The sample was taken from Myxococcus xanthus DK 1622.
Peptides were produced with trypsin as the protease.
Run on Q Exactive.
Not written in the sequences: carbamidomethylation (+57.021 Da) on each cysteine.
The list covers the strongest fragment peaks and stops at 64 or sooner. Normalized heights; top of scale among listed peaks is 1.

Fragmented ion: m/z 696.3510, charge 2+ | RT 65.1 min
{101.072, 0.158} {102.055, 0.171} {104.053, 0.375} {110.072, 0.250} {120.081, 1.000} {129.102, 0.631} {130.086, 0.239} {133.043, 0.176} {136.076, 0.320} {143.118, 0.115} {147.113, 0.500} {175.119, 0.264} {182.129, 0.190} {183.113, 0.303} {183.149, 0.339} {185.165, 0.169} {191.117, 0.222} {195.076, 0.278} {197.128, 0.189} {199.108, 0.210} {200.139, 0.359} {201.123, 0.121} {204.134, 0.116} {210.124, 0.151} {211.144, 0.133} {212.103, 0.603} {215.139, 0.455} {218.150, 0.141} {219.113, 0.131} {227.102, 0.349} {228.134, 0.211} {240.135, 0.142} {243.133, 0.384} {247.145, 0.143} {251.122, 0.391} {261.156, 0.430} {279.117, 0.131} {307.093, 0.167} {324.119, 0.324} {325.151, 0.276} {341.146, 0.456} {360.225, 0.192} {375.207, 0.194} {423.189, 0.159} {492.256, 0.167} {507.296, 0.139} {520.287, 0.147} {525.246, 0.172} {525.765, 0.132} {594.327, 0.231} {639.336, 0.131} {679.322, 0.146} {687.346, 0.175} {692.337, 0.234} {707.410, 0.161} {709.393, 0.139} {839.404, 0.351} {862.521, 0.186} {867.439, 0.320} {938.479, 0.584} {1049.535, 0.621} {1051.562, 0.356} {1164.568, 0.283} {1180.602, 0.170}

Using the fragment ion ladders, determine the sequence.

Charge 2+ and m/z 696.3510 put the neutral mass of the precursor at 1390.687 Da.

Reading from the C-terminal end, the y series starts at water plus a proton (19.018):
y1 147.113: +128.095 = K
y2 204.134: +57.021 = G
y3 261.156: +57.022 = G
y4 360.225: +99.069 = V
y5 507.296: +147.071 = F
y6 594.327: +87.031 = S
y7 707.410: +113.083 = L/I
y8 867.439: +160.029 = C(+57.02)
y9 938.479: +71.040 = A
y10 1051.562: +113.083 = L/I
y11 1180.602: +129.040 = E
Subtracting the last y ion from MH+: 211.09 = tentatively N + P, order unknown

b series read N-terminus first; origin at a proton (1.007):
b2 212.103: +211.096 = tentatively N + P, order unknown
b3 341.146: +129.043 = E

These steps get as far as [211.096 Da]ELACLSFVGGK, leaving the gaps open. Each L may be isoleucine.

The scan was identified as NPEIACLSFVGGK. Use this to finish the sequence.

Gap 211.096 -> NP (211.096)
The whole peptide comes to 1390.691 Da, against 1390.687 measured.

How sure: very strong
Identified fragments: {"F immonium": 120.081, "y1-H2O": 129.102, "b2": 212.103, "y9": 938.479, "y1": 147.113, "b3": 341.146, "y3": 261.156, "y10": 1051.562, "b3-NH3": 324.119, "y8": 867.439, "b2-NH3": 195.076, "y1-NH3": 130.086, "y6": 594.327, "y4": 360.225, "C(cam) immonium": 133.043, "precursor-H2O 2+": 687.346, "E immonium": 102.055, "y11": 1180.602, "y7": 707.410, "y5": 507.296, "y12 2+": 639.336, "y2": 204.134}